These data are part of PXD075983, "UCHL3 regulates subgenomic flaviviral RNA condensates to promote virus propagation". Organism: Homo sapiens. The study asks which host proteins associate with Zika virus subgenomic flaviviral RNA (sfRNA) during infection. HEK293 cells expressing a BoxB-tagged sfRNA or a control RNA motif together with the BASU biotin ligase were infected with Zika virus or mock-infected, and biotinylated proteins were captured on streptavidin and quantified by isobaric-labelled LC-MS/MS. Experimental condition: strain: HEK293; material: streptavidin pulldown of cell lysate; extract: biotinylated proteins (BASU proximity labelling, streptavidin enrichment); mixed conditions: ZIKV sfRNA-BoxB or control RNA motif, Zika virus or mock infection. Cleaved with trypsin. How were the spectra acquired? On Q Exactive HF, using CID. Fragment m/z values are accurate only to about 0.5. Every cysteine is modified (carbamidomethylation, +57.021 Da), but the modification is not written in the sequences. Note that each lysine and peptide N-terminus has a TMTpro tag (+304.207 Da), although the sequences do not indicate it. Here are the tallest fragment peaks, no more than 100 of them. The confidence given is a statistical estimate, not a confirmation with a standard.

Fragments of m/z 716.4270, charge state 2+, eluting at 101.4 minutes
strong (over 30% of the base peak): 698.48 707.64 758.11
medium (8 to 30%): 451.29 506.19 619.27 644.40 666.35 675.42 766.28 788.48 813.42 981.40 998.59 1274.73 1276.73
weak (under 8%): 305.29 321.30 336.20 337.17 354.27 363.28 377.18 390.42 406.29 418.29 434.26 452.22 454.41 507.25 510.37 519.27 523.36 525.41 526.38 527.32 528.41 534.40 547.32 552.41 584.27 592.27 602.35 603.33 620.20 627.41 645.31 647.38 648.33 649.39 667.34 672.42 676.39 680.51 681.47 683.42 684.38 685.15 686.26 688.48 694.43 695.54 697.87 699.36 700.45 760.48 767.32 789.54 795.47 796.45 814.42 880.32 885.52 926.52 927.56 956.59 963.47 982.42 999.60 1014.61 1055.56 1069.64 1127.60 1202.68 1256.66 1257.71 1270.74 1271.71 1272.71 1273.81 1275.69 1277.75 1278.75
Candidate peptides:
1. ELQIPALSTR - 85%
2. ISNFTNK - 5%
More than one sequence is compatible with the scan.
Mods: only the fixed ones
Formula: C57[13C]7H111N15[15N]2O19
Share of listed intensity explained: 21%
From protein: Shugoshin 2 (SGO2, Q562F6)
Position in protein: 666-675
Organism: Homo sapiens
Neutral mass: 1430.839 Da
Residues the ladder does not order: L2-Q3, P5-R10
Ions assigned, assuming the first: 434.26 = b1; 627.41 = y6-NH3; 644.40 = y6; 645.31 = y6 M+1; 675.42 = b3; 676.39 = b3 M+1; 707.64 = precursor-H2O++; 788.48 = b4; 789.54 = b4 M+1; 998.59 = y9; 999.60 = y9 M+1